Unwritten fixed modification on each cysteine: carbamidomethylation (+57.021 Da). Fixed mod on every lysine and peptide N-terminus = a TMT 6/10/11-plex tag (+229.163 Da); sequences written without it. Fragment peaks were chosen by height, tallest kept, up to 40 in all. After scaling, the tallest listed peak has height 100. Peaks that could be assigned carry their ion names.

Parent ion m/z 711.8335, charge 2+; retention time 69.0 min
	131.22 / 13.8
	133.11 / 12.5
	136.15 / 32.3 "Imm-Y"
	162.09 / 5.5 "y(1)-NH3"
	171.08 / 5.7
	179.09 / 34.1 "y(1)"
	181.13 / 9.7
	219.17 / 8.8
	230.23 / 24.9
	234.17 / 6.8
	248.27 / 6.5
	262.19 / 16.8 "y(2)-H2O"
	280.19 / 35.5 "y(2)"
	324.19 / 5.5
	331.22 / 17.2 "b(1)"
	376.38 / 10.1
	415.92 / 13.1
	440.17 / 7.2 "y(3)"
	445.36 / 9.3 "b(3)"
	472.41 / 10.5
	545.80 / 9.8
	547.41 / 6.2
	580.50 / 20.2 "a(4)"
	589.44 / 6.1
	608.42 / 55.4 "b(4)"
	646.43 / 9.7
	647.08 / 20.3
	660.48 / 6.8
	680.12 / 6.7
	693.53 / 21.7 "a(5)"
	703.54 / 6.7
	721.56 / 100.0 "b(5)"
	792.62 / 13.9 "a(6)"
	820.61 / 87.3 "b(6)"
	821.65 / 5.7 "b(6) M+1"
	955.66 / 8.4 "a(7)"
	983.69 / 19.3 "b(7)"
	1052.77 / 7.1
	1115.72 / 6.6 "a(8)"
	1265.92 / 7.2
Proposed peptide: TGGYLVYCTC (very high)
Mods: only the fixed ones
Formula: C59[13C]4H96N13[15N]O19S2
Calculated monoisotopic mass: 1421.6522 Da
Precursor error: +0.2 ppm
Backbone bonds with an ion: 8 of 9
Source protein: 28S rRNA (cytosine(4447)-C(5))-methyltransferase (NOP2, P46087)
Position in protein: 508-517
Organism: Homo sapiens
Cleavage: one end was not made by the enzyme

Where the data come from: The analysed material came from Homo sapiens. The enzyme used for digestion was trypsin. MS instrument: Orbitrap Fusion | fragmentation: HCD. The fragment scans are low resolution (about ±0.5 m/z).